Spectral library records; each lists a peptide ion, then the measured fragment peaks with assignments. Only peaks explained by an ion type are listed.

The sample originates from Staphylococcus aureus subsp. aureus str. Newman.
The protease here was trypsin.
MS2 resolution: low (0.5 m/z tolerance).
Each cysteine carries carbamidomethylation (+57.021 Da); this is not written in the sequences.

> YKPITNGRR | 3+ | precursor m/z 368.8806
175.17|1% [y1] 292.18|11% [b2]
359.42|20% [b6++] 407.35|100% [y7++]
471.44|2% [y8++]
Confidence in the match: 99%

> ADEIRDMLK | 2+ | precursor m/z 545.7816
187.18|6% [b2] 243.31|2% [y2-NH3]
260.20|7% [y2] 316.22|2% [b3]
388.28|21% [y6++] 391.25|36% [y3]
443.91|24% [y7-H2O++] 452.87|100% [y7++]
506.37|12% [y4] 536.63|43% [parent-H2O++]
585.48|6% [b5] 700.48|74% [b6]
758.61|13% [y6-NH3] 775.63|9% [y6]
831.47|33% [b7] 886.61|3% [y7-H2O]
904.60|4% [y7] 916.62|5% [a8]
944.60|76% [b8] 945.59|8% [b8 isotope]
Confidence in the match: 99%